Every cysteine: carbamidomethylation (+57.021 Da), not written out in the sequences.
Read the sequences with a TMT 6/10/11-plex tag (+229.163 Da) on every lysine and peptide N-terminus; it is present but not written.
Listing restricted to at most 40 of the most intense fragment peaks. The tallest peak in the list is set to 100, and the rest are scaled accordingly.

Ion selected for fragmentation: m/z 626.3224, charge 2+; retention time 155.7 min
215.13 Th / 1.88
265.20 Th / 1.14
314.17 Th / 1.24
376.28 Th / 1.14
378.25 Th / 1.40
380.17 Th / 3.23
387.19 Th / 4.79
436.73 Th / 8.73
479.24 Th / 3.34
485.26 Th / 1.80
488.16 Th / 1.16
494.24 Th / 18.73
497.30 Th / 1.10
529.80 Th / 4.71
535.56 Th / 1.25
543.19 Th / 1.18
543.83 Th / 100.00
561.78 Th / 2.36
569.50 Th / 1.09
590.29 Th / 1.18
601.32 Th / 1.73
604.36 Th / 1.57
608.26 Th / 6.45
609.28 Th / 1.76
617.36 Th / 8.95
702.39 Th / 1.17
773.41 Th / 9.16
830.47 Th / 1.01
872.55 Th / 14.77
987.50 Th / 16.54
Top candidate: ENQTAVDVF - 99%
Elemental formula: C52[13C]4H87N12[15N]O19; Calculated mass: 1250.6346 Da; Precursor error: -3.5 ppm; Backbone bonds with an ion: 5 of 8; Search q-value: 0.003; Protein: GTP-binding protein Rheb (Rheb, Q62639); Protein's organism: Rattus norvegicus; Observed mass: 1250.630 Da; Residues the ladder does not order: E1-Q3, V8-F9
Interpreted peaks: 265.20 -> y2 | 380.17 -> y3 | 479.24 -> y4 | 601.32 -> b3 | 702.39 -> b4 | 773.41 -> b5 | 872.55 -> b6 | 987.50 -> b7 | 617.36 -> p-H2O 2+

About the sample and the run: Taxon: Rattus norvegicus. The sample: strain: Han Wistar (RjHan:WI); time: 12 weeks on diet; diet: CDAA and CSAA animals mixed in one TMT plex. For digestion, trypsin was used. The measurements used Orbitrap Fusion Lumos as the mass spectrometer and CID for fragmentation. Fragment tolerance: 0.5 m/z.